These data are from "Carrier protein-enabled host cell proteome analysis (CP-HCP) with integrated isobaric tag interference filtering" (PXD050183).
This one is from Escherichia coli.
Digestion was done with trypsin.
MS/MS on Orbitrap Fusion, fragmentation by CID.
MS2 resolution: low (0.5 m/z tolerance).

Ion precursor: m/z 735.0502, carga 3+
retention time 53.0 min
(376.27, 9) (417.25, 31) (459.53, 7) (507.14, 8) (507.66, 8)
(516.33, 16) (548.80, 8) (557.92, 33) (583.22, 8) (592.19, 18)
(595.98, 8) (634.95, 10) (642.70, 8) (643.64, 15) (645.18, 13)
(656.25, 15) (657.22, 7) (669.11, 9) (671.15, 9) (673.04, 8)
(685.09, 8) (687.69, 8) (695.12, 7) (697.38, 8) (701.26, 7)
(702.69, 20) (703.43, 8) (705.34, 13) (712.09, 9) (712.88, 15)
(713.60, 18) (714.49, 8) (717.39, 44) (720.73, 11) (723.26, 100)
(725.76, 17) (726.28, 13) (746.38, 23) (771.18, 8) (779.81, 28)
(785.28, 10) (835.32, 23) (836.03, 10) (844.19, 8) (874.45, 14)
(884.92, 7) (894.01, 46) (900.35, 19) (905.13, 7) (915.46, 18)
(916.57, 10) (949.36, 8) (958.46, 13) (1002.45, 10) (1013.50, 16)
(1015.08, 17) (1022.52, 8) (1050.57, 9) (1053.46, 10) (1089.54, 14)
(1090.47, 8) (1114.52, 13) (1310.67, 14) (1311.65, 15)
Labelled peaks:
417.25 → y3
516.33 → y4
746.38 → y6
874.45 → y7
1002.45 → y8
1089.54 → y9
595.98 → y10 2+
785.28 → b5
900.35 → b6
1013.50 → b7
1114.52 → b8
557.92 → b8 2+
779.81 → b12 2+
894.01 → b14 2+
958.46 → b15 2+
1015.08 → b16 2+
548.80 → b8-H2O 2+
1311.65 → b10-H2O
884.92 → b14-H2O 2+
656.25 → b4 or b10-H2O 2+
1090.47 → y9 iso1
Sequences that fit:
1. (+229.16)-EPSLEDLTSQQTEVELR	near certain, 99%
Modifications: a TMT 6/10/11-plex tag on the N-terminus | Mass error: +3.1 ppm | Explained intensity: 38% | Bonds covered: 12 of 16 | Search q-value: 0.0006 | Source protein: Transcription-repair-coupling factor (mfd, P30958) | Residues the ladder does not order: E1-E5